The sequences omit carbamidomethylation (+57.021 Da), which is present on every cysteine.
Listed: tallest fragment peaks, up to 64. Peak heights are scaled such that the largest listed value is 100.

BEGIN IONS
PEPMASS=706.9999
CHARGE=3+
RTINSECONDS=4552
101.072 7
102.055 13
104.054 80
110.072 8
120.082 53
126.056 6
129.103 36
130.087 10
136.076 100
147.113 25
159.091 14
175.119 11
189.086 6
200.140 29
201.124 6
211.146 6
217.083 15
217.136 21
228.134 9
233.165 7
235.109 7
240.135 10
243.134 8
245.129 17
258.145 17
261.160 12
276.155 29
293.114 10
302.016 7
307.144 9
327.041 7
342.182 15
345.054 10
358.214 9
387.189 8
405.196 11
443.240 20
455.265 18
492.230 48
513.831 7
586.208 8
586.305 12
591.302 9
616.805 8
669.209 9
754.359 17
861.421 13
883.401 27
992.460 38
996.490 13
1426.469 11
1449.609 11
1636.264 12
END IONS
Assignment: MPPFLYGGEMIEYVSEEK - 99%
Mods: none | Calculated mass: 2117.9690 Da | Matched intensity: 71% | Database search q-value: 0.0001
What each peak is: 136.08 (immonium Y), 104.05 (immonium M), 120.08 (immonium F), 492.23 (y4), 992.46 (b9), 129.10 (y1-H2O), 276.16 (y2), 883.40 (y7), 147.11 (y1), 455.27 (int. PPFL), 754.36 (y6), 245.13 (int. PF), 258.15 (y2-H2O), 342.18 (int. PPF), 217.08 (int. SE), 102.06 (immonium E), 996.49 (y8), 261.16 (int. FL), 586.31 (b5), 405.20 (y3), 130.09 (y1-NH3), 293.11 (int. EY), 358.21 (int. PFL), 591.30 (y5), 243.13 (int. IE), 387.19 (y3-H2O), 233.17 (int. FL-CO), 189.09 (int. SE-CO)

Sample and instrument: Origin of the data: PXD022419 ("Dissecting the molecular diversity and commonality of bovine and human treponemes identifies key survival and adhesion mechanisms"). Experimental condition: material: cell pellet. The peptides come from proteins digested with trypsin. Measurements were performed with Q Exactive as the instrument.